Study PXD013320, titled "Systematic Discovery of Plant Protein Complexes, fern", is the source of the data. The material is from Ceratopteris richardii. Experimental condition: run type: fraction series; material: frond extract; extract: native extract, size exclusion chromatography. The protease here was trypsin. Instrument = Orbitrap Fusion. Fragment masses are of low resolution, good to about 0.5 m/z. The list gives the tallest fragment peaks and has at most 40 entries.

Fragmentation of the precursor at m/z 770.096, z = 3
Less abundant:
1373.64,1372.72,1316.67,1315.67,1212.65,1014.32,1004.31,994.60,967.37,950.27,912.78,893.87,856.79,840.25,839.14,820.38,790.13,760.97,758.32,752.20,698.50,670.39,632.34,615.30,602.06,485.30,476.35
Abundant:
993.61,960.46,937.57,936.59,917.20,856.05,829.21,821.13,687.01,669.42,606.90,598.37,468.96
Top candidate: SFAAVGVDPAVMGIGPAVAIPAAVK, fairly confident
Mods: none
Formula: C106H174N26O29S
Theoretical neutral mass: 2307.2661 Da
Explained intensity: 63%
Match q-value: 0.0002
Precursor neutral mass: 2307.266 Da
Residues whose order the peaks leave open: S1-V5, G6-V7, D8-G13, P16-V18, P21-K25
Identified fragments:
ion	m/z
y10^2	468.96
b5	476.35
y5	485.30
y6	598.37
b13^2	602.06
b7-NH3	615.30
b7	632.34
y7	669.42
y7 isotope	670.39
b15^2	687.01
b18^2	820.38
y18^2	839.14
b19^2	856.05
b20^2	912.78
y20^2	917.20
y10	936.59
y10 isotope	937.57
y11	993.61
y11 isotope	994.60
b14	1315.67
b14 isotope	1316.67
b15	1372.72
b15 isotope	1373.64